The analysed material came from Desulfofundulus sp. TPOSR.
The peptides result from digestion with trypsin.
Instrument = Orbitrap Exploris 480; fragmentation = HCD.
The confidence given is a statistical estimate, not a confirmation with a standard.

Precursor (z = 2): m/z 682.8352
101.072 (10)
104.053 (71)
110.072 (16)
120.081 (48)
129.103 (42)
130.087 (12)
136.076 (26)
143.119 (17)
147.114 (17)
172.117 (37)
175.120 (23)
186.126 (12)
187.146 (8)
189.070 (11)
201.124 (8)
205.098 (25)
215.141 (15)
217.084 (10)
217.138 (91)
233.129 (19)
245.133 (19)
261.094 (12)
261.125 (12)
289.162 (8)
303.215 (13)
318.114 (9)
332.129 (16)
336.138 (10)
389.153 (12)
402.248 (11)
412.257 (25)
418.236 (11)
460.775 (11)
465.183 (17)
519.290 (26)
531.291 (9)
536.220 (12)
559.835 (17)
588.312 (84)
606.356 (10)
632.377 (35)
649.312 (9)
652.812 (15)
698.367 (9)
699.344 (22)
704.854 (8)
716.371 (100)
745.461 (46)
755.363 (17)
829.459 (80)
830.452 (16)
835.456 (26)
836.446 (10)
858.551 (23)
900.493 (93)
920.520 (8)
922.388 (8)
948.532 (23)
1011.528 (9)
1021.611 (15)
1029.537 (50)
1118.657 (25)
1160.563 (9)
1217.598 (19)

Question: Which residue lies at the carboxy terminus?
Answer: Arginine, R.

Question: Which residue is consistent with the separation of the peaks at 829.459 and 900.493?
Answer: Taking the difference yields 71.034, in agreement with alanine (A), residue mass 71.037.

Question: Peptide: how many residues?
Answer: Residues: 12.

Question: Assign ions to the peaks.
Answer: y1 175.12; y2 289.16; y3 402.25; y4 531.29; y5 588.31; y6 716.37; y7 829.46; y8 900.49; y9 1029.54; y11 1217.60; b2 205.10; b3 336.14; b4 465.18; b5 536.22; y6-18 698.37; y6-17 699.34; y9-18 1011.53; int. GM 189.07; int. ME 261.09; int. GME 318.11; int. MEA 332.13; int. GMEA 389.15; immonium Q 101.07; immonium M 104.05; immonium F 120.08

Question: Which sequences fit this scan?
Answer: FGMEALQGEINR
ID confidence: near certain
Other candidates: nothing close